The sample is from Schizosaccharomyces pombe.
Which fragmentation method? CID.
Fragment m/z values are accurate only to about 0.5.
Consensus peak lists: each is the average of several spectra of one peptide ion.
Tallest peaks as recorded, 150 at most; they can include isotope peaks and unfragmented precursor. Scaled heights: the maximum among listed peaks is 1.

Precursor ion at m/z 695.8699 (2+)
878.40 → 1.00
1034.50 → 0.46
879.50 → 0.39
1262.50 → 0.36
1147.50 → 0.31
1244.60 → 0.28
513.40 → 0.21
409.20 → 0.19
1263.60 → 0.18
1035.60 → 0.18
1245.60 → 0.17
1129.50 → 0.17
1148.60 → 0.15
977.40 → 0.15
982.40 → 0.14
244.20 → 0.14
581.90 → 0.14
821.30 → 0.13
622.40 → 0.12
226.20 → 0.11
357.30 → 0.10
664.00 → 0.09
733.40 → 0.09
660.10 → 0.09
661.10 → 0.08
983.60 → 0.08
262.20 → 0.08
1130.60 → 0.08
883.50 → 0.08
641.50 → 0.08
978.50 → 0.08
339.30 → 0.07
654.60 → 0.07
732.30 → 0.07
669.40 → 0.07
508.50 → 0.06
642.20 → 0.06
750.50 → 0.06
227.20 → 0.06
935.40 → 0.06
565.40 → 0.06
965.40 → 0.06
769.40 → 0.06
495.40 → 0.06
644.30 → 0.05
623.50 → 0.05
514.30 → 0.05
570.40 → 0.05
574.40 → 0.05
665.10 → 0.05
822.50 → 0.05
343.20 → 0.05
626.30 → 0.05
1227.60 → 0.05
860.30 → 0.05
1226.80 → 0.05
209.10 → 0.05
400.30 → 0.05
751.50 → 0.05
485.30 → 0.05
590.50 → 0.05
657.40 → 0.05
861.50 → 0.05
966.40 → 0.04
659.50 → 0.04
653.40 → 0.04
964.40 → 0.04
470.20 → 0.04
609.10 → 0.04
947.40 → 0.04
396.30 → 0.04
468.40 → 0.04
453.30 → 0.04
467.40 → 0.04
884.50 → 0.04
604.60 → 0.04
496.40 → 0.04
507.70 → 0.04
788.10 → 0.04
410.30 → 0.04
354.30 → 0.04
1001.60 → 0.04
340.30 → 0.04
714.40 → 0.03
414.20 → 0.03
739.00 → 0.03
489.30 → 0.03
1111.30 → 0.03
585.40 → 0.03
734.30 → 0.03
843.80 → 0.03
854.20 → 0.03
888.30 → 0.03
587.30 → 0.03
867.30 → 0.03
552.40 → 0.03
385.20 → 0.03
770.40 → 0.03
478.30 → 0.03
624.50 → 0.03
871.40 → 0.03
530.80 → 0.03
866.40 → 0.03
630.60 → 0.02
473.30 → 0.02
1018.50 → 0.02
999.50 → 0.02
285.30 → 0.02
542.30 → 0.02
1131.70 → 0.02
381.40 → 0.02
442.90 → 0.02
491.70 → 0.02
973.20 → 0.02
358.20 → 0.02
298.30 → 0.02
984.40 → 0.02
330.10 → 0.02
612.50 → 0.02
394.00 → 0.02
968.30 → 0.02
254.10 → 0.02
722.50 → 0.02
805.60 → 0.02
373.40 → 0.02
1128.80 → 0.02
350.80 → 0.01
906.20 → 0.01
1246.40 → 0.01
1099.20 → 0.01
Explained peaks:
mz,ion
262.20,y2
409.20,y3
622.40,y5
821.30,y7
878.40,y8
977.40,y9
1034.50,y10
1147.50,y11
1262.50,y12
244.20,b2
357.30,b3
414.20,b4
513.40,b5
570.40,b6
769.40,b8
883.50,b9
982.40,b10
1129.50,b11
1244.60,b12
732.30,y6-H2O
733.40,y6-NH3
226.20,b2-H2O
339.30,b3-H2O
396.30,b4-H2O
495.40,b5-H2O
866.40,b9-NH3
964.40,b10-H2O
1227.60,b12-NH3
485.30,a5
358.20,b3 13C
410.30,y3 13C
514.30,b5 13C
623.50,y5 13C
734.30,y6-NH3 13C
770.40,b8 13C
879.50,y8 13C
884.50,b9 13C
978.50,y9 13C
983.60,b10 13C
1035.60,y10 13C
1148.60,y11 13C
1245.60,b12 13C
1263.60,y12 13C
Best match: KDIGVGAQNVFDK - confident, 99%
Calculated monoisotopic mass: 1389.7252 Da | Intensity explained: 64% | Bond coverage: 11 of 12 | Source protein: Triosephosphate isomerase (tpi1, P07669) | Location: 57-69 | Protein's organism: Schizosaccharomyces pombe | Stretches of unproven order: A7-Q8